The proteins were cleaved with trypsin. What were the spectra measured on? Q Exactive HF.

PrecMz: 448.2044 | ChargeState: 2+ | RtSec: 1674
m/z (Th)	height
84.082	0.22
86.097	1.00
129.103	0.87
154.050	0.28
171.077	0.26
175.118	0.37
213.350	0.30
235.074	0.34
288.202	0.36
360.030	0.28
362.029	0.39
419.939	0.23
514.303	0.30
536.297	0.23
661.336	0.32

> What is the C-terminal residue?
Arginine, R.

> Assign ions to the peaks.
175.118 → y1 +R
288.202 → y2 +I
661.336 → y5 +M(ox)PE
235.074 → b2 +SM(ox)
171.077 → b2-CH4SO
86.097 → imm(L/I)

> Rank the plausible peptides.
#1 SM(ox)M(ox)PEIR [0.99]

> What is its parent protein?
Glycerol kinase (glpK, A0A147EXN0, Microbacterium testaceum), residues 213 to 219; it is shared, with other genes numbering 1.

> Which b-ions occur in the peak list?
b2.

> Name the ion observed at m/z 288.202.
At m/z 288.202 the ion is y2, which denotes the last 2 residues (IR), charge 1+.